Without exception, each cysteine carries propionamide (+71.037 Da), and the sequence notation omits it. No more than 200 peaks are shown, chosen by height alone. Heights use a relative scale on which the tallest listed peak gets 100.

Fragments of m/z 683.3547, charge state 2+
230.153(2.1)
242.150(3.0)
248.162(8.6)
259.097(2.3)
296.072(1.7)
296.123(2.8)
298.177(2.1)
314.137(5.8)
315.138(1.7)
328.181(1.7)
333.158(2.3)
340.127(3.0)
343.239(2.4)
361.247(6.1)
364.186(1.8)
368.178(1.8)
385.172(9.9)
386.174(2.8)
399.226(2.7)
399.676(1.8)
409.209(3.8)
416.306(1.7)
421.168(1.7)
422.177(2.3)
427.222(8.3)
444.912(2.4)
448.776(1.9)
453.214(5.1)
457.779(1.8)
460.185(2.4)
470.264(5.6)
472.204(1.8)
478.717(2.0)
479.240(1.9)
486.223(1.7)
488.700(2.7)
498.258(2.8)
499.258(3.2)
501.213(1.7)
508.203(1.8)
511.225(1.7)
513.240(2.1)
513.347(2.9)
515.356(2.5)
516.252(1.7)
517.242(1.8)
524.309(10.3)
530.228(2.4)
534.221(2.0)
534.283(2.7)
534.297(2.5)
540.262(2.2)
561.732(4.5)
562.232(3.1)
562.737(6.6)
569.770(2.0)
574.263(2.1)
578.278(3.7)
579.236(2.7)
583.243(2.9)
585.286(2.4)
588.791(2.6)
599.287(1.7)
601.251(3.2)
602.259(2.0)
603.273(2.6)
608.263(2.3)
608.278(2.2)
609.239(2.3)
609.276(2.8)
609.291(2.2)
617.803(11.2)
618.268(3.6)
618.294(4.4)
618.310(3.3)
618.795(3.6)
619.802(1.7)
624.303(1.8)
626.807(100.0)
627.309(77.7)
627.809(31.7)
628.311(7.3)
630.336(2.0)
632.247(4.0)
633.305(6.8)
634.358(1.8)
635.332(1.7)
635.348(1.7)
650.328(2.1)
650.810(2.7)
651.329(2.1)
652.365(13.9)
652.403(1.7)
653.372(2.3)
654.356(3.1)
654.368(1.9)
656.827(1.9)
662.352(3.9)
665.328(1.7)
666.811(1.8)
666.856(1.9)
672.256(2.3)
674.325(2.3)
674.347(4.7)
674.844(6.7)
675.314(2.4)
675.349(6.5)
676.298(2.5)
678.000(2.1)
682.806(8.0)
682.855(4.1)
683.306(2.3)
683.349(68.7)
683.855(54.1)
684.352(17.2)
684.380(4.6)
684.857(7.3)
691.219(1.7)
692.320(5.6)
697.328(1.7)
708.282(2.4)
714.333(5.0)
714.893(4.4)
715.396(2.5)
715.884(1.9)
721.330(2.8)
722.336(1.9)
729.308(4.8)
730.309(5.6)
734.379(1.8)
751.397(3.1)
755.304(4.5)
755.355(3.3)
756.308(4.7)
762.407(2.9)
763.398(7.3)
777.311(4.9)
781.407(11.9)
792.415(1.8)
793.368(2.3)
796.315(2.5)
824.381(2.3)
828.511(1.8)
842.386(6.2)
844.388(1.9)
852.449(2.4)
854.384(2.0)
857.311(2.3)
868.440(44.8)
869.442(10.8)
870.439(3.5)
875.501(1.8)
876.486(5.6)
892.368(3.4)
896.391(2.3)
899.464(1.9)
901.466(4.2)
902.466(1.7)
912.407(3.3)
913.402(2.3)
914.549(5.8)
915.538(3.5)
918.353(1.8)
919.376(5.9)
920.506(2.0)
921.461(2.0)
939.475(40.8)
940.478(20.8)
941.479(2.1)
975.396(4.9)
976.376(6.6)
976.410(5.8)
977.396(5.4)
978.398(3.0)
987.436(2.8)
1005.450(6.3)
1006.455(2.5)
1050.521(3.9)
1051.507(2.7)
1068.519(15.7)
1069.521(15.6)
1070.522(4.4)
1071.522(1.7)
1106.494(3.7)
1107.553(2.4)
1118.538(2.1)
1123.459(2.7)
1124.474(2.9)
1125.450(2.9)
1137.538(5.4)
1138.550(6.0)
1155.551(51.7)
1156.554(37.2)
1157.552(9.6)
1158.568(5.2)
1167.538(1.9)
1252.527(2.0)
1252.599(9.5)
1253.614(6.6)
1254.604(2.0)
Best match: LPSEASEQYLTK
Est. probability: 99%
Also possible: nothing close
PTMs: none | Chemical formula: C60H96N14O22 | Calculated mass: 1364.6824 Da | Error: +9.1 ppm | Share of listed intensity explained: 69% | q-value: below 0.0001 | Protein match: Neuronal cell adhesion molecule (NRCAM, Q92823) | Residues: 731-742 | Organism: Homo sapiens | Observed mass: 1364.695 Da | Specificity: one end was not made by the enzyme | Order not fixed by the main ion series: T11-K12
Assigned peaks: 230.153 is y2-H2O, 248.162 is y2, 296.123 is PSE-H2O internal, 298.177 is b3, 314.137 is PSE internal, 315.138 is PSE internal+i, 343.239 is y3-H2O, 361.247 is y3, 385.172 is PSEA internal, 386.174 is PSEA internal+i, 399.226 is a4, 409.209 is b4-H2O, 421.168 is EQY internal, 427.222 is b4, 470.264 is a5, 472.204 is PSEAS internal, 498.258 is b5, 508.203 is SEQY internal, 524.309 is y4, 569.770 is y10-NH3²⁺, 578.278 is y10²⁺, 585.286 is b6, 617.803 is y11-H2O²⁺, 618.294 is y11-NH3²⁺, 618.310 is y11-H2O²⁺+i, 618.795 is y11-NH3²⁺+i, 626.807 is y11²⁺, 627.309 is y11²⁺+i, 627.809 is y11²⁺+2i, 628.311 is y11²⁺+3i, 634.358 is y5-H2O, 635.332 is y5-NH3, 652.365 is y5, 653.372 is y5+i, 674.347 is prec-H2O²⁺, 674.844 is prec-NH3²⁺, 675.349 is prec-NH3²⁺+i, 683.349 is prec²⁺, 683.855 is prec²⁺+i, 684.352 is prec²⁺+2i, 684.857 is prec²⁺+3i, 714.333 is b7, 763.398 is y6-H2O, 781.407 is y6, 824.381 is b8-H2O, 842.386 is b8, 868.440 is y7, 869.442 is y7+i, 870.439 is y7+2i, 921.461 is y8-H2O, 939.475 is y8, 940.478 is y8+i, 941.479 is y8+2i, 987.436 is b9-H2O, 1005.450 is b9, 1006.455 is b9+i, 1050.521 is y9-H2O, 1051.507 is y9-NH3, 1068.519 is y9, 1069.521 is y9+i, 1070.522 is y9+2i, 1071.522 is y9+3i, 1118.538 is b10, 1137.538 is y10-H2O, 1138.550 is y10-H2O+i, 1155.551 is y10, 1156.554 is y10+i, 1157.552 is y10+2i, 1252.599 is y11

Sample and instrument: The sample was obtained from Homo sapiens. Conditions of this sample: material: cerebral cortex; clinical group: chronic traumatic encephalopathy; extract: sarkosyl-insoluble fraction. Protease used: trypsin. Source instrument: timsTOF Pro.